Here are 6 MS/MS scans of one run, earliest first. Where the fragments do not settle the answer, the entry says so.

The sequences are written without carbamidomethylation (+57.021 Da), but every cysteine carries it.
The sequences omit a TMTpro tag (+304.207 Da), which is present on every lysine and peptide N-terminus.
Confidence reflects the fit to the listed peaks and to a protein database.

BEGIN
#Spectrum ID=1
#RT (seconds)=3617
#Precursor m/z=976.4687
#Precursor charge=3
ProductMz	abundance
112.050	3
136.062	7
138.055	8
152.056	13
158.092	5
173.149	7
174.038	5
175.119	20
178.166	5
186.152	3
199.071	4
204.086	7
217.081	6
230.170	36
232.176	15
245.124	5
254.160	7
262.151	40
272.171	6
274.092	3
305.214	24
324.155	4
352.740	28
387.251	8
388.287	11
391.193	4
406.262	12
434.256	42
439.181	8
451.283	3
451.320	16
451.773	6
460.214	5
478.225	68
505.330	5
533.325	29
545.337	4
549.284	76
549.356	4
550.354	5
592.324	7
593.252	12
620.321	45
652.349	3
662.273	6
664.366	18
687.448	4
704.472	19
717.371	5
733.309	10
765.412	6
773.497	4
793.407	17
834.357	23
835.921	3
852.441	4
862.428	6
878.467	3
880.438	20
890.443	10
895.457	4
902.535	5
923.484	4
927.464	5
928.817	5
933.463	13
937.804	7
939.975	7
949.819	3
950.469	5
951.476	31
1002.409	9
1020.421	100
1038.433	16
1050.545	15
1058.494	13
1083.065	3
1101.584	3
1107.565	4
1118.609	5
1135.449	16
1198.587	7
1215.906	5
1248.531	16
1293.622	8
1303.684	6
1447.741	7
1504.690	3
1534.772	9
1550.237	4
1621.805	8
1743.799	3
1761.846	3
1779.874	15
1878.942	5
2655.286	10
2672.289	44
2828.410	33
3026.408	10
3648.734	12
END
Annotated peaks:
tag ion: 305.214
y(3)++: 352.740
y(4)-H3PO4++: 387.251
a(1): 406.262
b(1): 434.256
y(1): 451.320
y(5)-H3PO4++: 451.773
a(2): 505.330
b(2): 533.325
y(9)-H3PO4++: 652.349
b(3): 664.366
y(3)-NH3: 687.448
y(3): 704.472
a(4): 765.412
y(4)-H3PO4: 773.497
b(4): 793.407
a(5): 852.441
b(5)-H2O: 862.428
b(5): 880.438
y(15)-H3PO4++: 890.443
y(5)-H3PO4: 902.535
a(6): 923.484
b(6)-H2O: 933.463
y(16)-H3PO4++: 939.975
b(6): 951.476
b(7): 1050.545
b(8): 1107.565
y(7)-H3PO4: 1118.609
y(7)-H2O: 1198.587
y(9)-H3PO4: 1303.684
y(11)-H3PO4: 1447.741
y(12)-H3PO4: 1534.772
y(13)-H3PO4: 1621.805
y(15)-H3PO4: 1779.874
y(16)-H3PO4: 1878.942
Possible peptides:
1. EVMESAVGTSSGSGQSEES(ph)PRK: 0.99

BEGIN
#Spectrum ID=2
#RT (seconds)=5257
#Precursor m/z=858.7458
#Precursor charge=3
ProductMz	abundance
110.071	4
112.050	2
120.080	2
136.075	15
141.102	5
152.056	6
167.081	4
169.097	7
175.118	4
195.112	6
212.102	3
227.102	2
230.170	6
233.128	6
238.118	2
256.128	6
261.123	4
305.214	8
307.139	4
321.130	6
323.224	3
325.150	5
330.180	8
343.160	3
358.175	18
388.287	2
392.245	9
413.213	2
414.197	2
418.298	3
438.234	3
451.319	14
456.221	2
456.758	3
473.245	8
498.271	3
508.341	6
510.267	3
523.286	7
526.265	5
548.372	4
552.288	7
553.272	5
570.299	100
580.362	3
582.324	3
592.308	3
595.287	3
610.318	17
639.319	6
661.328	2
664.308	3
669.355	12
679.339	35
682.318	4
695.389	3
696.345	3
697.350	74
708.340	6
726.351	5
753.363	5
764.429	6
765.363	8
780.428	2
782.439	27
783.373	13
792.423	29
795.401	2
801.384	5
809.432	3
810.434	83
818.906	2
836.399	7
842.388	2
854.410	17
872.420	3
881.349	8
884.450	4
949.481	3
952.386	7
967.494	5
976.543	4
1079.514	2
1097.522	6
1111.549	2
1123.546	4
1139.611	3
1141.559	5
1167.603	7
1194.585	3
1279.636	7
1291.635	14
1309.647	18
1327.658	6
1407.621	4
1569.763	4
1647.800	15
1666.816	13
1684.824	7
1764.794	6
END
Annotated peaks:
Y immonium: 136.075
internal-PA-CO: 141.102
internal-PA: 169.097
y(1): 175.118
internal-PP: 195.112
internal-PY-CO: 233.128
internal-PAS-H2O: 238.118
internal-PAS: 256.128
internal-PY: 261.123
tag ion: 305.214
internal-PASS: 343.160
internal-PPY: 358.175
b(1): 392.245
y(5)-NH3: 456.221
y(5): 473.245
b(2): 523.286
internal-PPYPA: 526.265
y(6)-H2O: 552.288
y(6)-NH3: 553.272
y(6): 570.299
a(3): 582.324
b(3)-H2O: 592.308
b(3): 610.318
y(7)-H3PO4: 639.319
a(4): 669.355
b(4)-H2O: 679.339
b(4): 697.350
y(8)-H3PO4: 726.351
a(5): 782.439
y(9)-H3PO4: 783.373
b(5)-H2O: 792.423
b(5): 810.434
y(10)-H3PO4: 854.410
y(9): 881.349
y(10): 952.386
y(11)-H3PO4: 967.494
a(8): 1139.611
y(13)-H3PO4: 1141.559
b(8): 1167.603
y(15)-H3PO4: 1309.647
y(15): 1407.621
y(17)-H3PO4: 1569.763
y(18)-H3PO4: 1666.816
y(18): 1764.794
Possible peptides:
1. SMSSIPPYPASSLAGSS(ph)PPGSGR: 0.95

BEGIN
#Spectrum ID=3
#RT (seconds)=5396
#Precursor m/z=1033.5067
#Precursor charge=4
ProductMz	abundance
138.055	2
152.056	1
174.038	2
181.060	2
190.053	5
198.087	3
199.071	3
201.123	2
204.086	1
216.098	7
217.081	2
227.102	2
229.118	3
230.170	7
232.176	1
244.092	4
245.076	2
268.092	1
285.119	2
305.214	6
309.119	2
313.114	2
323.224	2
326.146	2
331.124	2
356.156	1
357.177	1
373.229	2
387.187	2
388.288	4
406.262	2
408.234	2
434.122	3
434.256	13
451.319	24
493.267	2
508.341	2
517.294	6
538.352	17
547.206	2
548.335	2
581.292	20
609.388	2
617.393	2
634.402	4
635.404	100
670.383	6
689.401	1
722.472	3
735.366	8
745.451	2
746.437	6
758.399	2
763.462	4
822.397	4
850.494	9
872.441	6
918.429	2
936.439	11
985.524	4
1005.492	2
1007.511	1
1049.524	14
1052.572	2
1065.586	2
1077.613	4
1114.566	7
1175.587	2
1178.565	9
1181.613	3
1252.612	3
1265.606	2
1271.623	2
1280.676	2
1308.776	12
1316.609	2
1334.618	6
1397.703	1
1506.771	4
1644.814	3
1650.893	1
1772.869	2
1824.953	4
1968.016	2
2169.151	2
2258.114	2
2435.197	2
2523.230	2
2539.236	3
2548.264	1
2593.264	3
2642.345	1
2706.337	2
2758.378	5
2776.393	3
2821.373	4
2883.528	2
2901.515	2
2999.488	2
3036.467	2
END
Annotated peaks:
internal-QS-H2O: 198.087
internal-ES-H2O: 199.071
internal-LS: 201.123
internal-QS: 216.098
internal-ES: 217.081
internal-PE: 227.102
internal-EV: 229.118
internal-DQ: 244.092
tag ion: 305.214
internal-DQS-H2O: 313.114
internal-DQS: 331.124
internal-PGSN: 356.156
internal-NIE: 357.177
y(4)-H2O++: 373.229
internal-SALD: 387.187
a(1): 406.262
b(1): 434.256
y(1): 451.319
b(2)-CH4SO: 517.294
y(2): 538.352
b(2): 581.292
y(3)-H2O: 617.393
y(3): 635.404
b(4): 735.366
y(4)-H2O: 745.451
y(4)-NH3: 746.437
b(5)-CH4SO: 758.399
y(4): 763.462
b(5): 822.397
y(5): 850.494
b(6)-CH4SO: 872.441
b(6)-H2O: 918.429
b(6): 936.439
b(7)-CH4SO: 985.524
b(7): 1049.524
y(7): 1065.586
b(8)-CH4SO: 1114.566
b(8): 1178.565
b(9): 1265.606
b(10)-H3PO4: 1334.618
Possible peptides:
1. EM(ox)PGSNIESS(ph)PEVEERPAVLSALDQSQSQPSK: 0.65
2. EM(ox)PGSNIESSPEVEERPAVLS(ph)ALDQSQSQPSK: 0.20
Localization is not certain.

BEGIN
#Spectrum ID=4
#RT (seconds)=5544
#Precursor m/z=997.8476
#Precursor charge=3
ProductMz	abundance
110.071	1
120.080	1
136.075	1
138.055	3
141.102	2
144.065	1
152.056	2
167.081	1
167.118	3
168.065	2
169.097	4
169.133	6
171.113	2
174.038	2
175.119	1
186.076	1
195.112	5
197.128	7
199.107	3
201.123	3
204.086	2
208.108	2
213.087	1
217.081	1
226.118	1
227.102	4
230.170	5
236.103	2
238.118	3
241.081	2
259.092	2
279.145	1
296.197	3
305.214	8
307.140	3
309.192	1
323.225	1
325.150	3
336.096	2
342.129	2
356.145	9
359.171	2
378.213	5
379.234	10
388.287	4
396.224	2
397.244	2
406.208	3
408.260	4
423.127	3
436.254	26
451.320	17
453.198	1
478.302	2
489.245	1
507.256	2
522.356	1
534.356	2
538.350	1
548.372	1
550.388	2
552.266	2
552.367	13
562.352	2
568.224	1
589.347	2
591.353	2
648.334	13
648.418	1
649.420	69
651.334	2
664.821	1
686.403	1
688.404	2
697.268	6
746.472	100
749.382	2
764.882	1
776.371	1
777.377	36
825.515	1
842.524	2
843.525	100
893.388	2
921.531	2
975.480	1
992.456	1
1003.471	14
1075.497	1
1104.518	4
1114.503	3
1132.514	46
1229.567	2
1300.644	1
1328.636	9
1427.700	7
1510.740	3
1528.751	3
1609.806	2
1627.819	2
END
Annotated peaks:
internal-PA-CO: 141.102
internal-PP-CO: 167.118
internal-PA: 169.097
internal-PV-CO: 169.133
internal-AV: 171.113
internal-PP: 195.112
internal-PV: 197.128
internal-PT: 199.107
internal-VT: 201.123
internal-PD: 213.087
internal-EP: 227.102
internal-EE-H2O: 241.081
internal-EE: 259.092
internal-PVV: 296.197
tag ion: 305.214
internal-S(ph)PA: 336.096
internal-PDE: 342.129
internal-EPE: 356.145
internal-PVVT: 397.244
a(1): 408.260
internal-SS(ph)PA: 423.127
b(1): 436.254
y(1): 451.320
internal-PEEP: 453.198
y(2)-H2O: 534.356
internal-PEEPV: 552.266
y(2): 552.367
internal-PDEPE: 568.224
b(3): 648.334
y(3): 649.420
internal-PEEPVV: 651.334
internal-PDEPEE: 697.268
y(4): 746.472
a(4): 749.382
b(4): 777.377
y(5)-H2O: 825.515
y(5): 843.525
a(6): 975.480
b(6): 1003.471
a(7): 1104.518
b(7)-H2O: 1114.503
b(7): 1132.514
b(8): 1229.567
a(9): 1300.644
b(9): 1328.636
b(10): 1427.700
b(11)-H2O: 1510.740
b(11): 1528.751
b(12)-H2O: 1609.806
b(12): 1627.819
Possible peptides:
1. MPDEPEEPVVTVSS(ph)PAVPPPTK: 0.80
2. MPDEPEEPVVTVS(ph)SPAVPPPTK: 0.20
Localization is not certain.

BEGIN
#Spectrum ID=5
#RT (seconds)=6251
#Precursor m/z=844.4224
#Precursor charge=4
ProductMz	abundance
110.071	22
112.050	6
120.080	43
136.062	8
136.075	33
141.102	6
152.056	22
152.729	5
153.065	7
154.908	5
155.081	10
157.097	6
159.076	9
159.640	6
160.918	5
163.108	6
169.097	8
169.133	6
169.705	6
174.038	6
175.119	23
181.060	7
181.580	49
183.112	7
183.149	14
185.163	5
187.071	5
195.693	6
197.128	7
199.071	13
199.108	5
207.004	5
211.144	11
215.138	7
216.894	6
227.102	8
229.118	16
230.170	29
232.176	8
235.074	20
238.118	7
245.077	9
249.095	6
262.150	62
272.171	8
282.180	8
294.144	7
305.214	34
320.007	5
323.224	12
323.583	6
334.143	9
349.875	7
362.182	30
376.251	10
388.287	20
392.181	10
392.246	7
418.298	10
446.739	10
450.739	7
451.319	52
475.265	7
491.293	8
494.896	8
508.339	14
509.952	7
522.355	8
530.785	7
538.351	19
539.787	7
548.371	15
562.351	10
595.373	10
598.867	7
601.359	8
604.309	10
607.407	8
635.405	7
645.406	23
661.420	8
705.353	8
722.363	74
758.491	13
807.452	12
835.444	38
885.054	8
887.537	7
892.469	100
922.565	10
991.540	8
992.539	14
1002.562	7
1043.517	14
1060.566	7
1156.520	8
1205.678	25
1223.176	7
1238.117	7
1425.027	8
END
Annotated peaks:
Y immonium: 136.075
y(1): 175.119
y(2): 262.150
tag ion: 305.214
internal-VSM(ox): 334.143
b(1): 392.246
internal-DKL: 661.420
b(5): 722.363
a(6): 807.452
b(6): 835.444
b(7): 892.469
y(5): 922.565
b(8): 991.540
b(9)-H2O: 1060.566
y(8): 1205.678
Possible peptides:
1. SESGGLGVSM(ox)VEY(ph)VLSSSPADKLDSR: 0.30
2. SESGGLGVSM(ox)VEYVLSSS(ph)PADKLDSR: 0.30
3. SESGGLGVSM(ox)VEYVLS(ph)SSPADKLDSR: 0.10
4. SESGGLGVSM(ox)VEYVLSS(ph)SPADKLDSR: 0.10
Localization is not certain.

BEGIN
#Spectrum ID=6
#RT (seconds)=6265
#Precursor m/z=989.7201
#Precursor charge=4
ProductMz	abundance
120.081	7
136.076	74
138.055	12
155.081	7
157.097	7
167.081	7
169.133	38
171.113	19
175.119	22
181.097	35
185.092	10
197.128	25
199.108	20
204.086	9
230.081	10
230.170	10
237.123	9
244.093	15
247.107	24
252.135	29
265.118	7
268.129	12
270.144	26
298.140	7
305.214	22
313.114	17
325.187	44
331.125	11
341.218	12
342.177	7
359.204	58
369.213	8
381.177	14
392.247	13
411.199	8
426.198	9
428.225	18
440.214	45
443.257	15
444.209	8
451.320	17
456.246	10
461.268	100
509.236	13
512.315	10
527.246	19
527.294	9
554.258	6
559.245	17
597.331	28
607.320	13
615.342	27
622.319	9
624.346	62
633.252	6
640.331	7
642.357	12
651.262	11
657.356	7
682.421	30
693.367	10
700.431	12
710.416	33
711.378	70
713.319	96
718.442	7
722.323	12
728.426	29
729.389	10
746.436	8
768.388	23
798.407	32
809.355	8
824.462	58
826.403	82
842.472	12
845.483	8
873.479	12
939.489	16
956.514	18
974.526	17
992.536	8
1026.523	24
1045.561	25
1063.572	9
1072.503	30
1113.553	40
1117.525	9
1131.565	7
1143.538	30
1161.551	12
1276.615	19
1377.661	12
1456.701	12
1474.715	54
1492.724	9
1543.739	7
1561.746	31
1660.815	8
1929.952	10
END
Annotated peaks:
Y immonium: 136.076
internal-PG: 155.081
internal-SP-CO: 157.097
internal-SP-H2O: 167.081
internal-PV-CO: 169.133
internal-GL: 171.113
y(1): 175.119
internal-PT-H2O: 181.097
internal-SP: 185.092
internal-PV: 197.128
internal-PT: 199.108
internal-YT-CO: 237.123
internal-QD: 244.093
internal-YT-H2O: 247.107
internal-TAP-H2O: 252.135
internal-YT: 265.118
internal-TAP: 270.144
tag ion: 305.214
internal-QDS-H2O: 313.114
internal-PVQ: 325.187
internal-QDS: 331.125
y(3)-NH3: 342.177
y(3): 359.204
internal-TAPV: 369.213
b(1): 392.247
y(4)-H3PO4: 428.225
internal-PVQD: 440.214
internal-QDSL: 444.209
internal-PTAVS: 456.246
b(2)-H3PO4: 461.268
internal-PVQDS: 527.246
y(5)-H3PO4: 527.294
b(2): 559.245
b(4)-H3PO4: 615.342
y(6)-H3PO4: 624.346
internal-PVQDSL: 640.331
internal-PTYSSD: 651.262
y(7)-H3PO4: 711.378
b(4): 713.319
y(6): 722.323
b(5)-H3PO4: 728.426
a(5): 798.407
y(7): 809.355
y(8)-H3PO4: 824.462
b(5): 826.403
y(9)-H3PO4: 939.489
b(7)-H3PO4: 992.536
y(10)-H3PO4: 1026.523
b(8)-H3PO4: 1063.572
b(7)-H2O: 1072.503
y(11)-H3PO4: 1113.553
b(8)-H2O: 1143.538
b(8): 1161.551
y(12)-H3PO4: 1276.615
y(13)-H3PO4: 1377.661
y(14)-H3PO4: 1474.715
y(15)-H3PO4: 1561.746
y(16)-H3PO4: 1660.815
y(19)-H3PO4: 1929.952
Possible peptides:
1. SS(ph)PGLYTAPVQDSLQPTAVSPTYSSDISPVS(ph)PSR: 0.99

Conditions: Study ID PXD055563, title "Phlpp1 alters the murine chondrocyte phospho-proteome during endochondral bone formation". Source organism: Mus musculus. Experimental condition: material: chondrocytes; extract: phosphopeptide enriched (Fe-NTA); fraction: 02. Digest: trypsin. Instrument: Orbitrap Fusion Lumos.